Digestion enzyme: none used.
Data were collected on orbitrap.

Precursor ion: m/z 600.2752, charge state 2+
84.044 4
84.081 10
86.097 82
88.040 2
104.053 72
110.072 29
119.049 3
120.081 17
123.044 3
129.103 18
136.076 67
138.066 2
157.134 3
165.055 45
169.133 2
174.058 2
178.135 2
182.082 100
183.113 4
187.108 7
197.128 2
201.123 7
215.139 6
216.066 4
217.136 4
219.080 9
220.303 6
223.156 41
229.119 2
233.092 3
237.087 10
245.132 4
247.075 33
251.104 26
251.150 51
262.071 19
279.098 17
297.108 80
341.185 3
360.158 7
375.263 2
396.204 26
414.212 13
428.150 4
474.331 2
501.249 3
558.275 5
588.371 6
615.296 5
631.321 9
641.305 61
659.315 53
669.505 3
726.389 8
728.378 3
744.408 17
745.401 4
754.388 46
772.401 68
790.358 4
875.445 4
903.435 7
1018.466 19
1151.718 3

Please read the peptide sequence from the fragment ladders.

In neutral form, the 2+ precursor at m/z 600.2752 has a mass of 1198.536 Da.

Starting from water plus a proton (19.018), the y series reads from the C-terminus:
y1 182.082: +163.064 = Y
y2 297.108: +115.026 = D
y3 428.150: +131.042 = M
Whole peptide (MH+) minus the last y ion: 771.39 = a gap (residues unknown)

b ions in order from the N-terminus, measured from a proton (1.007):
b2 251.150: +250.143 = a gap consistent with H + L/I
b3 414.212: +163.062 = Y
b4 501.249: +87.037 = S
b5 558.275: +57.026 = G
b6 659.315: +101.040 = T
b7 772.401: +113.086 = L/I
b8 903.435: +131.034 = M
b9 1018.466: +115.031 = D
Beyond the last b ion, up to the whole peptide (MH+, less water): 163.07 = Y

These singly charged ions give only part of the sequence: (250.143 Da)YSGTLMDY. L = Leu or Ile.

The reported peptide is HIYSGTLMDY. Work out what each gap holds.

HI weighs 250.143, for the gap of 250.143.
Its calculated mass is 1198.533 Da, and the precursor gives 1198.536.

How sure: confident
What each peak is:
- 182.082: y1
- 297.108: y2
- 428.150: y3
- 251.150: b2
- 414.212: b3
- 501.249: b4
- 558.275: b5
- 659.315: b6
- 772.401: b7
- 903.435: b8
- 1018.466: b9
- 279.098: y2-H2O
- 396.204: b3-H2O
- 641.305: b6-H2O
- 754.388: b7-H2O
- 223.156: a2
- 631.321: a6
- 744.408: a7
- 875.445: a8
- 197.128: TL-H2O internal
- 215.139: TL internal
- 217.136: LM-CO internal
- 219.080: MD-CO internal
- 233.092: YS-H2O internal
- 245.132: LM internal
- 247.075: MD internal
- 251.104: YS internal
- 360.158: LMD internal
- 86.097: immonium L/I
- 88.040: immonium D
- 104.053: immonium M
- 110.072: immonium H
- 136.076: immonium Y